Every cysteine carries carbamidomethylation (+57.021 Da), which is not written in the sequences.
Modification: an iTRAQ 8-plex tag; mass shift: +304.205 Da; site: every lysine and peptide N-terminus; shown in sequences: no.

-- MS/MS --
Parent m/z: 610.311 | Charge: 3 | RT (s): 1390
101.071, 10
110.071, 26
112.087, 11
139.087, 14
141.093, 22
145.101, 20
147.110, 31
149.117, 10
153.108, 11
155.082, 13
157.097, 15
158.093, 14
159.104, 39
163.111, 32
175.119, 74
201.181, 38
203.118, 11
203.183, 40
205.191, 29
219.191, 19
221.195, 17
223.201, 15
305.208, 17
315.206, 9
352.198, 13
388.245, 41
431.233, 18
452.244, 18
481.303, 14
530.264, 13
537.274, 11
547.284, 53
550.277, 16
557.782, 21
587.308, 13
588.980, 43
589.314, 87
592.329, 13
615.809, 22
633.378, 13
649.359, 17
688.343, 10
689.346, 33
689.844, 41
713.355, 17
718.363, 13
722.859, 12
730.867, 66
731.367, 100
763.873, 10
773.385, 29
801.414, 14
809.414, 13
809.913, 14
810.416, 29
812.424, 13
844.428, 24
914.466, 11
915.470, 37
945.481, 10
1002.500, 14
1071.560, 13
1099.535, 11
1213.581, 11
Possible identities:
  M[Oxidation]FGGPGTASRPSSTR	0.99
Modifications: oxidation on M1 | Elemental formula: C69[13C]7H125N24[15N]O25S | Explained intensity: 42% | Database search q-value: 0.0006 | Protein match: Vimentin (VIM, A0A8C2RW95) | Species: Capra hircus | Order not shown by the fragments: G6-T7, A8-S9, P11-T14
Ions assigned: parent-CH4SO(3+) iso1 589.31, y(1) 175.12, y(5) 547.28, parent-CH4SO(3+) 588.98, y(14)(2+) iso1 689.84, y(14)(2+) 689.35, y(7)-NH3 773.39, b(5) 810.42, y(8)-NH3 844.43, y(13)(2+) 615.81, y(8)(2+) 431.23, b(1) 452.24, b(4)-CH4SO 649.36, b(4) 713.36, y(11)-NH3(2+) 550.28, y(10)-NH3 1002.50, y(1)-NH3 158.09, y(12)(2+) 587.31, y(5)-NH3 530.26, y(6)(2+) 352.20, imm. R-NH3 112.09, y(13)-NH3 1213.58, y(11)-NH3 1099.54, y(9)-NH3 945.48

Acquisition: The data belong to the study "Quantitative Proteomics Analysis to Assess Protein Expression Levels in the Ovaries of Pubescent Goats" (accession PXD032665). The material is from Capra hircus. The proteins underwent trypsin digestion. Acquisition was done on Q Exactive HF.